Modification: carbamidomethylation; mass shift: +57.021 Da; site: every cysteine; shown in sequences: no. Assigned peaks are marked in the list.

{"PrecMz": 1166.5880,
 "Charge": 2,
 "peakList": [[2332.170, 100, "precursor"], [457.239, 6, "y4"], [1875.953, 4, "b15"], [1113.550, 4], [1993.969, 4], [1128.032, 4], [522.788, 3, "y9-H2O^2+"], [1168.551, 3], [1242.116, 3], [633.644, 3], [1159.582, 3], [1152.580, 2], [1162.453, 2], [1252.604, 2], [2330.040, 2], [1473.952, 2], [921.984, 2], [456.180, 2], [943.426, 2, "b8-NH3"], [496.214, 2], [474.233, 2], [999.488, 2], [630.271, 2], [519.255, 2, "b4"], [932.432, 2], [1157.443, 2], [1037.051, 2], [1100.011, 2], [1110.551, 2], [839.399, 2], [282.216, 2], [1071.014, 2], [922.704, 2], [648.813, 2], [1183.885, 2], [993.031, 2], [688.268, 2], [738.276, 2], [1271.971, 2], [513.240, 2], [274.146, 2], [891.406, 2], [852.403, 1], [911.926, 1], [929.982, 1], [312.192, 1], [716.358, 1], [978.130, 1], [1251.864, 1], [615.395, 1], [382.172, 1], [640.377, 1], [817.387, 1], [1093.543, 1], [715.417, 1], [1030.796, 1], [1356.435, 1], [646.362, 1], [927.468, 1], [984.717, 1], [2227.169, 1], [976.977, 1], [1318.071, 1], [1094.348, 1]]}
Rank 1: FNKEQQNAFYEILHLPNLN, 0.55 / something unlisted, 0.45
Observed mass: 2331.161 Da

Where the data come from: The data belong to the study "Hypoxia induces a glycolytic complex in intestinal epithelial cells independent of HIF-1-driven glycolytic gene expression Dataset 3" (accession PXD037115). Sample species: Homo sapiens. Recorded for this sample: strain: Caco-2; material: cells. Digestion: trypsin. Mass spectrometer: Q Exactive. Peaks come from MaxQuant's processed lists, in which most multiply charged fragments are given as 1+.